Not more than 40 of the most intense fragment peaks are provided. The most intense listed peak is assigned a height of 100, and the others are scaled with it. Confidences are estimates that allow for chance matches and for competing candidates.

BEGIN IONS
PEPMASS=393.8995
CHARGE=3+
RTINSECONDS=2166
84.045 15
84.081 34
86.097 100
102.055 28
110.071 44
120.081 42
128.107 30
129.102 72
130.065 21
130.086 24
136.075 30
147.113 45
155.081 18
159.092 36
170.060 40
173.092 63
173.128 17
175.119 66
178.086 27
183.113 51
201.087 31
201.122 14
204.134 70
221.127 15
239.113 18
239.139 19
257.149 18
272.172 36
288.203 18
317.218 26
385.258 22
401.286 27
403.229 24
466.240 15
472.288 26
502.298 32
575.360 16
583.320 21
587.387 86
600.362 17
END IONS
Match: THLDISKLPR
Match confidence: 0.90
Other possibilities: none
Modified residues: none; Molecular formula: C52H90N16O15; Monoisotopic mass: 1178.6772 Da; Precursor error: -0.4 ppm; Share of listed intensity explained: 24%; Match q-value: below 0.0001; Species: Mus musculus; Observed mass: 1178.677 Da; Residues the ladder does not order: T1-H2, L3-K7
Marked peaks: [(84.081, "imm K-NH3"), (86.097, "imm L/I"), (110.071, "imm H"), (175.119, "y1"), (239.113, "b2"), (272.172, "y2"), (385.258, "y3")]

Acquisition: Taxon: Mus musculus. The sample: strain: C57BL/6; material: jejunum enterocytes. Digestion enzyme: trypsin. Tandem mass spectra were obtained by HCD.